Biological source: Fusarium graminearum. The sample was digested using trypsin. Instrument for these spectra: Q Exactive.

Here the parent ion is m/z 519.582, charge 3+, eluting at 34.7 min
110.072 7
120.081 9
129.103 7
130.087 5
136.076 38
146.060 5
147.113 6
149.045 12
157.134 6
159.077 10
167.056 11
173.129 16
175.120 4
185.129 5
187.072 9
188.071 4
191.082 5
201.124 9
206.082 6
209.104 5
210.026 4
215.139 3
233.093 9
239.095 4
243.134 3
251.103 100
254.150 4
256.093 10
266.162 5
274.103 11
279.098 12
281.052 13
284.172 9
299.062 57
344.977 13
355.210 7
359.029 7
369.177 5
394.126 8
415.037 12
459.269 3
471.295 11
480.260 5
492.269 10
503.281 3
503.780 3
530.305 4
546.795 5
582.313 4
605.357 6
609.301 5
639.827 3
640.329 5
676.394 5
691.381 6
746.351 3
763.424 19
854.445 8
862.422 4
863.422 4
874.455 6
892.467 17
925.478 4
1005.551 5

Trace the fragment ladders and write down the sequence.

A neutral mass of 1555.724 Da follows from the precursor at m/z 519.582 with charge 3+.

Here is the y series, read from the C-terminus and starting from water plus a proton (19.018):
y1 147.113: +128.095 = K
y2 284.172: +137.059 = H
y3 355.210: +71.038 = A
y4 492.269: +137.059 = H
y5 605.357: +113.088 = L/I
y6 676.394: +71.037 = A
y7 763.424: +87.030 = S
y8 892.467: +129.043 = E
y9 1005.551: +113.084 = L/I
Remaining mass between the last y ion and MH+: 551.18 = a gap (residues unknown)

b-ion series, N-terminus onward, starting at 1.007 (a proton):
b2 279.098: +278.091 = a gap (could be D + Y, or F + M, or M + M(+15.99), in either order)
b3 394.126: +115.028 = D

The complement of y 1005.551 lies 158.06 from b 394.126: a gap (could be A + S, or G + T, in either order)

From these steps alone: <278.091>D<158.06>LESALHAHK. Leu and Ile weigh the same, so both are written L.

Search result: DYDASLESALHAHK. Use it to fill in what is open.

DY accounts for the 278.091 gap (calc. 278.090).
AS accounts for the 158.06 gap (calc. 158.069).
Whole peptide: calculated 1555.727 Da, measured 1555.724.

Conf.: 99%
Peak labels: y1 147.11 | y2 284.17 | y3 355.21 | y4 492.27 | y5 605.36 | y6 676.39 | y7 763.42 | y8 892.47 | y9 1005.55 | y9 2+ 503.28 | y10 2+ 546.80 | y11 2+ 582.31 | y12 2+ 639.83 | b2 279.10 | b3 394.13 | y1-H2O 129.10 | y1-NH3 130.09 | y2-H2O 266.16 | y8-H2O 874.46 | a2 251.10 | internal AL-CO 157.13 | internal AS 159.08 | internal SL-CO 173.13 | internal AL 185.13 | internal DA 187.07 | internal SL 201.12 | internal HA 209.10 | internal LE-CO 215.14 | internal LE 243.13 | internal DAS-H2O 256.09 | internal DAS 274.10 | H immonium 110.07 | Y immonium 136.08 | y9 2+ 13C 503.78 | y12 2+ 13C 640.33